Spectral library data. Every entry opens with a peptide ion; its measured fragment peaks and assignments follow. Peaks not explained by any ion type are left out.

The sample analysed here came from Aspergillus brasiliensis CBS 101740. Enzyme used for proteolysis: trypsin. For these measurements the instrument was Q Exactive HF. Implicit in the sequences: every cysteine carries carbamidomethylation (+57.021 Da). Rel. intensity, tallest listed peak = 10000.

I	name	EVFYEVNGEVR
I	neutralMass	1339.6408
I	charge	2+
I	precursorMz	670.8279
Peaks
120.081   10000 (immonium F)
201.123   9819 (a2+)
965.468   8604 (y8+)
802.405   8511 (y7+)
136.076   6855 (immonium Y)
673.362   6558 (y6+)
229.118   6138 (b2+)
1112.539   5840 (y9+)
574.295   4802 (y5+)
283.144   3572 (int. FY-CO)
274.187   2419 (y2+)
311.138   2054 (int. FY)
175.118   2048 (y1+)
293.112   1995 (int. YE)
440.182   1575 (int. FYE)
211.107   1479 (b2-H2O+)
376.187   1279 (b3+)
460.250   1168 (y4+)
358.175   1021 (b3-H2O+)
948.450   836 (y8-NH3+)
784.393   747 (y7-H2O+)
265.119   721 (int. YE-CO)
656.335   548 (y6-NH3+)
Confidence: confident, 99%

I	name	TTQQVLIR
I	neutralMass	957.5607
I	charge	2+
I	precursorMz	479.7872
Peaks
86.097   10000 (immonium L/I)
175.119   3975 (y1+)
756.464   3762 (y6+)
628.411   3601 (y5+)
500.354   3022 (y4+)
401.287   2532 (y3+)
101.071   2090 (immonium Q)
72.082   2004 (immonium V)
288.202   1984 (y2+)
74.061   1923 (a1+)
203.102   1865 (b2+)
84.045   1482 (immonium Q-NH3)
185.092   1290 (b2-H2O+)
Confidence: confident, 99%